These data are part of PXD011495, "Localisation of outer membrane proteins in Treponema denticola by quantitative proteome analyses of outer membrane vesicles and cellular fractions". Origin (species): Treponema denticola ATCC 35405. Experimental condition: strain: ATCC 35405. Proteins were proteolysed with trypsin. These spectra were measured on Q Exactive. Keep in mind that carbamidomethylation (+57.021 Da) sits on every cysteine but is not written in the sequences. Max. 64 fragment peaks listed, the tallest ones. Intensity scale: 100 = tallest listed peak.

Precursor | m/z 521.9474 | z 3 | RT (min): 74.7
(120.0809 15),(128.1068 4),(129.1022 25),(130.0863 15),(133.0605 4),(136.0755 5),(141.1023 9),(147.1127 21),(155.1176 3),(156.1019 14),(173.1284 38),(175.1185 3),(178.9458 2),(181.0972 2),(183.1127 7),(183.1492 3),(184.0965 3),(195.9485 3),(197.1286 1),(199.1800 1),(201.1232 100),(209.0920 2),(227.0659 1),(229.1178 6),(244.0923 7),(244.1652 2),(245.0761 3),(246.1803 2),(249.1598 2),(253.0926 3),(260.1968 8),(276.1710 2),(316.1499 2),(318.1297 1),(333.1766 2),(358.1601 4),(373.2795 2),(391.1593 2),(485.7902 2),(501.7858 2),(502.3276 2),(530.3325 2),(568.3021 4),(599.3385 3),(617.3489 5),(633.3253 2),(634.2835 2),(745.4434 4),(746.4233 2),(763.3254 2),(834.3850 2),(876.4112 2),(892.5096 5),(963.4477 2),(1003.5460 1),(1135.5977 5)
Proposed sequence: DITVDQFKDELLK
Posterior probability: 99%
Other candidates: none in contention
Elemental formula: C70H114N16O24 | Theoretical neutral mass: 1562.8192 Da | Bonds covered: 9 of 12 | Residues the ladder does not order: D1-I2, T3-V4, D5-Q6
Ions assigned: 147.11 y1 +K; 260.20 y2 +L; 373.28 y3 +L; 502.33 y4 +E; 617.35 y5 +D; 745.44 y6 +K; 892.51 y7 +F; 1135.60 y9 +DQ; 568.30 y9²⁺; 229.12 b2 +DI; 129.10 y1-H2O; 130.09 y1-NH3; 599.34 y5-H2O; 1003.55 y8-NH3; 501.79 y8-H2O²⁺; 201.12 a2; 227.07 int DE-H2O; 244.09 int DQ; 245.08 int DE; 276.17 int FK; 316.15 int TVD; 358.16 int DEL; 391.16 int DQF; 120.08 immonium F